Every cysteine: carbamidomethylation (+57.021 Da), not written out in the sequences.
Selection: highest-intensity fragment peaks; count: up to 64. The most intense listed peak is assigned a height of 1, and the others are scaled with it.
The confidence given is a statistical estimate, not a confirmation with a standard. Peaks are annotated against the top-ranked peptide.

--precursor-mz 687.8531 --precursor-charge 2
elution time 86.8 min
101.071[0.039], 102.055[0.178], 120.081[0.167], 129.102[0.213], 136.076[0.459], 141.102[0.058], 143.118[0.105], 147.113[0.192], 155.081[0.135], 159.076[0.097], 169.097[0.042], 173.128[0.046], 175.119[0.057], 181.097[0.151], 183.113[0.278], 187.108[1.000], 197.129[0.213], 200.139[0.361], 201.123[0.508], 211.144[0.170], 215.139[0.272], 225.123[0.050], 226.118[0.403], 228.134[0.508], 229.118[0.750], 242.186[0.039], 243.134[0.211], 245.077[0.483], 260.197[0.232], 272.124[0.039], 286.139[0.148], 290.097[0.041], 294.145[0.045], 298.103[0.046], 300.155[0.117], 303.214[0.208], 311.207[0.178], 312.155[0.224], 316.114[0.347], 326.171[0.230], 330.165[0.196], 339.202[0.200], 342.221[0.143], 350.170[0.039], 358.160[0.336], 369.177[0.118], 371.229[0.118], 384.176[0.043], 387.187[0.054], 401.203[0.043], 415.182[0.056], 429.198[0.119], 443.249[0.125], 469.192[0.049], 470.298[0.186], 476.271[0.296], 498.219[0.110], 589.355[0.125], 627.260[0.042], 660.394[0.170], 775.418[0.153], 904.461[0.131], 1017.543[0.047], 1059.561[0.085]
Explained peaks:
147.113 y1
260.197 y2
476.271 y4
589.355 y5
660.394 y6
775.418 y7
904.461 y8
1017.543 y9
229.118 b2
358.160 b3
129.102 y1-H2O
242.186 y2-H2O
371.229 y3-H2O
201.123 a2
330.165 a3
298.103 internal EDA-H2O
300.155 internal DAL
316.114 internal EDA
387.187 internal DALS
401.203 internal ALSE
429.198 internal LEDA
443.249 internal LSEL
102.055 immonium E
Match: IDELEDALSELK
Estimated probability: 0.99
Formula: C59H99N13O24
Monoisotopic mass: 1373.6926 Da
Error: -0.7 ppm
Matched intensity: 38%
Backbone bonds with an ion: 9 of 11
Measured neutral mass: 1373.692 Da
Stretches of unproven order: I1-D2, S9-E10

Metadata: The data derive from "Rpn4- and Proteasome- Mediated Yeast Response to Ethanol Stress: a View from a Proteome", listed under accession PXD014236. The biological material was derived from Saccharomyces cerevisiae. Peptides were generated by digestion with trypsin. Acquisition was done on Q Exactive HF.